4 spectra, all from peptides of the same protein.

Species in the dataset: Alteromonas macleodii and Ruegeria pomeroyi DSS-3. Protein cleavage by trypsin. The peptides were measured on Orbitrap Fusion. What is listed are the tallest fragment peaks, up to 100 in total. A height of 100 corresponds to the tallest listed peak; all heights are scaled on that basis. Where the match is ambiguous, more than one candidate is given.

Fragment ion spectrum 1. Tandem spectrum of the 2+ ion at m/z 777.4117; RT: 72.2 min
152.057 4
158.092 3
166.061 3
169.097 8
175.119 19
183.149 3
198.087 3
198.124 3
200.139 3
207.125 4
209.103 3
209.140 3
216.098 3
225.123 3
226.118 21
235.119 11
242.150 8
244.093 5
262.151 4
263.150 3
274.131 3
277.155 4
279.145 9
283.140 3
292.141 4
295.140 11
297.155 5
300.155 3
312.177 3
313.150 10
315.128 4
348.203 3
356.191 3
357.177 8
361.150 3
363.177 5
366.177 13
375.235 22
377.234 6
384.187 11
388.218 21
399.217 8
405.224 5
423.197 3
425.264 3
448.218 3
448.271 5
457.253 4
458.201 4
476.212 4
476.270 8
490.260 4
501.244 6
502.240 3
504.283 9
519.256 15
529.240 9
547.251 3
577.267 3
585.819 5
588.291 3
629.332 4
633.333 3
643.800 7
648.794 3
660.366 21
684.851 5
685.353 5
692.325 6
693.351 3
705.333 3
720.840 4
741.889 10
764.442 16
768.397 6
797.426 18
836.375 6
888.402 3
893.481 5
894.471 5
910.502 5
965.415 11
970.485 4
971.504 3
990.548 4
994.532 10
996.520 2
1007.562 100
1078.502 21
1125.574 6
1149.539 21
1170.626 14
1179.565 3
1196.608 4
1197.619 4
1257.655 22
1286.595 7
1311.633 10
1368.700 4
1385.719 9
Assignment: APQSYPIHGIDISR
Est. probability: 90%
Fragment ions:
- 158.09: y1-NH3
- 169.10: b2
- 175.12: y1
- 198.09: int QS-H2O
- 198.12: int PQ-CO
- 216.10: int QS
- 226.12: int PQ
- 262.15: y2
- 279.15: b3-H2O
- 295.14: int PQS-H2O
- 297.16: b3
- 313.15: int PQS
- 348.20: int PIH
- 356.19: a4
- 366.18: b4-H2O
- 375.24: y3
- 384.19: b4
- 399.22: y7^2+
- 405.22: int PIHG
- 423.20: int HGID
- 476.21: int PQSY
- 490.26: y4
- 504.28: y9^2+
- 519.26: a5
- 529.24: b5-H2O
- 547.25: b5
- 585.82: y10^2+
- 629.33: y11^2+
- 633.33: int PIHGID
- 660.37: y6
- 684.85: y12-NH3^2+
- 685.35: y12-NH3^2+ isotope
- 741.89: y13^2+
- 768.40: parent-H2O^2+
- 797.43: y7
- 893.48: y8-NH3
- 910.50: y8
- 1007.56: y9
- 1170.63: y10
- 1257.66: y11
- 1368.70: y12-NH3
- 1385.72: y12
Probable co-eluting peptide: GDLASKPVMAAATGATGQDMPGQR/3 at m/z 777.38, with b4 357.18, y4 457.25, y5 588.29, y8 888.40

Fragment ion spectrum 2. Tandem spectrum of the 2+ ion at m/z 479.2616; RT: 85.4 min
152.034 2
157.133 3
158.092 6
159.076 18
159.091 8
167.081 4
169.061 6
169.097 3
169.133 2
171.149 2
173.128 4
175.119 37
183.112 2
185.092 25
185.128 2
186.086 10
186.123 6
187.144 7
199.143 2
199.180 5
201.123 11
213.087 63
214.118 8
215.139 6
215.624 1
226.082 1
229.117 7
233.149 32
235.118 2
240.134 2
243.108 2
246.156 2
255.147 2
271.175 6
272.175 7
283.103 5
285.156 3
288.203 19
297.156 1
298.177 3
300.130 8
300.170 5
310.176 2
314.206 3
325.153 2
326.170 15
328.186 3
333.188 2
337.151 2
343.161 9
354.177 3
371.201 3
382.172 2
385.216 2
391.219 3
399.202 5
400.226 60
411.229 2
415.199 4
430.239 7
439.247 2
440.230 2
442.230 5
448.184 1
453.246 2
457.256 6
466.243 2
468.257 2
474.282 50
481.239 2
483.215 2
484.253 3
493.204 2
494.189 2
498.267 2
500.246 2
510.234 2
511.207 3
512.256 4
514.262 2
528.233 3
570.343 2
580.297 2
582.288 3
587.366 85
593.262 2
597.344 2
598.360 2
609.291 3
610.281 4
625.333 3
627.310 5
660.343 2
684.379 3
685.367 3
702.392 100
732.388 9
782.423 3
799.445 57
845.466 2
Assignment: SAPDIWLR
Est. probability: 99%
Fragment ions:
- 158.09: y1-NH3
- 159.08: b2
- 159.09: imm W
- 169.10: int AP
- 175.12: y1
- 185.09: int PD-CO
- 201.12: int DI-CO
- 213.09: int PD
- 229.12: int DI
- 271.18: y2-NH3
- 272.18: int IW-CO
- 288.20: y2
- 300.17: int IW
- 326.17: int PDI
- 391.22: y6-H2O^2+
- 400.23: y6^2+
- 415.20: int DIW
- 457.26: y3-NH3
- 474.28: y3
- 570.34: y4-NH3
- 587.37: y4
- 625.33: int PDIWL
- 684.38: y5-H2O
- 685.37: y5-NH3
- 702.39: y5
- 782.42: y6-NH3
- 799.45: y6

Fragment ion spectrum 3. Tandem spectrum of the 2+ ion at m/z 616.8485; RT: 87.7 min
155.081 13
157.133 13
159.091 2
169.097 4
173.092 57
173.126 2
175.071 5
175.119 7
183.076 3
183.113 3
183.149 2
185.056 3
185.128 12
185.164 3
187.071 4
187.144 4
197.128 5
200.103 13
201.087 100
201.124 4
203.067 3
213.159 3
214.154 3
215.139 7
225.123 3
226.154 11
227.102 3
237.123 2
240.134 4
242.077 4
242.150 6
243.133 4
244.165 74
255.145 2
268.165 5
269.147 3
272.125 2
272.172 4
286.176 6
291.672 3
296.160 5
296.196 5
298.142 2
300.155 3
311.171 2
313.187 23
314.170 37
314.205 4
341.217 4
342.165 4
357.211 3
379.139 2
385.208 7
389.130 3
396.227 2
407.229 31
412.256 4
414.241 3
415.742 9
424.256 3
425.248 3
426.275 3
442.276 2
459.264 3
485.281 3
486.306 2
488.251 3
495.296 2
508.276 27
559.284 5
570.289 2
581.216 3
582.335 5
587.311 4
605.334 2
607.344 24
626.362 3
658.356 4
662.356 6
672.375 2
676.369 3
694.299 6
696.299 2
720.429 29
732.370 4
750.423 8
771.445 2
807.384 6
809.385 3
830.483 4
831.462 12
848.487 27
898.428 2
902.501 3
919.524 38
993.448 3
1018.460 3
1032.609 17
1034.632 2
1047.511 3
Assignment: AELAQLVTYPK
Est. probability: 99%
Fragment ions:
- 173.09: a2
- 183.08: b2-H2O
- 183.11: int VT-H2O
- 185.16: int LV-CO
- 200.10: int AQ
- 201.09: b2
- 201.12: int VT
- 213.16: int LV
- 214.15: int QL-CO
- 215.14: int EL-CO
- 225.12: int EL-H2O
- 226.15: y2-H2O
- 242.15: int QL
- 243.13: int EL
- 244.17: y2
- 286.18: a3
- 296.16: b3-H2O
- 296.20: int LVT-H2O
- 313.19: int LAQ
- 314.17: b3
- 314.21: int LVT
- 341.22: int QLV
- 357.21: a4
- 385.21: b4
- 407.23: y3
- 412.26: int AQLV
- 415.74: y7-H2O^2+
- 508.28: y4
- 607.34: y5
- 720.43: y6
- 830.48: y7-H2O
- 831.46: y7-NH3
- 848.49: y7
- 902.50: y8-NH3
- 919.52: y8
- 1032.61: y9
Probable co-eluting peptide: AIDTVMDLTPR/2 at m/z 616.32, with y1 175.12, b2 185.13, y2 272.17, b3 300.16, y4 486.31, y6 732.37, y9 1047.51

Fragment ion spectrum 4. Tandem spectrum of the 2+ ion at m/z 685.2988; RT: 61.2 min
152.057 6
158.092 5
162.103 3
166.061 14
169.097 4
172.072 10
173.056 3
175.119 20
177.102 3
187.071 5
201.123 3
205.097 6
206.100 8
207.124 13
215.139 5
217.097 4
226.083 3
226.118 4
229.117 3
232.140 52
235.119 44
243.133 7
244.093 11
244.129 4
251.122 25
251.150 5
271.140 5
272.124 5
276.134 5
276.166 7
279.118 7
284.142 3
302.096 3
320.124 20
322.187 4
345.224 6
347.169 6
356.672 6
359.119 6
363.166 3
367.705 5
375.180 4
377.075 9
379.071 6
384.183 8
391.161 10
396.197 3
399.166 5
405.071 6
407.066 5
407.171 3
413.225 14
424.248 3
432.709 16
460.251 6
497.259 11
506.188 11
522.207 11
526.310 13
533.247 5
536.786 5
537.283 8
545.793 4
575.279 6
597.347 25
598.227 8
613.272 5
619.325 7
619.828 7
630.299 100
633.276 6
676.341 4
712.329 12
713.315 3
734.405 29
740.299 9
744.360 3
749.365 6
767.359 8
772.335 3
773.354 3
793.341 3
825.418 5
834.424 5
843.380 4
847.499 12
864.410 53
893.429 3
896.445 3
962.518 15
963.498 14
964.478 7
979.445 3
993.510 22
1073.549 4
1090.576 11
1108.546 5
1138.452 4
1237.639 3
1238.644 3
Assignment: FGDADPHPWDGR
Est. probability: 99%
Fragment ions:
- 158.09: y1-NH3
- 175.12: y1
- 177.10: a2
- 205.10: b2
- 232.14: y2
- 244.09: int GDA
- 302.10: int DAD
- 320.12: b3
- 347.17: y3
- 359.12: int GDAD
- 363.17: a4
- 375.18: y6-H2O^2+
- 384.18: y6^2+
- 391.16: b4
- 399.17: int PWD
- 432.71: y7^2+
- 506.19: b5
- 533.25: y4
- 613.27: y5-NH3
- 630.30: y5
- 633.28: int PHPWD
- 740.30: b7
- 767.36: y6
- 864.41: y7
- 979.45: y8
- 1138.45: b10
Probable co-eluting peptide: MFQDLHALHTR/2 at m/z 684.85, with y2 276.17, b2 279.12, y3 413.23, y4 526.31, y5 597.35, y6 734.41, b7 843.38, y8 962.52, y9 1090.58, y10 1237.64

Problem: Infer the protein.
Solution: Glycosyl hydrolase, family 25 (SPO3258, Q5LNE7, Ruegeria pomeroyi).

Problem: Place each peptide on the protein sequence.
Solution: AELAQLVTYPK (35-45), FGDADPHPWDGR (46-57), APQSYPIHGIDISR (58-71), SAPDIWLR (255-262).

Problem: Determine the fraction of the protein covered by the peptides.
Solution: Sequence coverage is 17% (45 of 269 residues).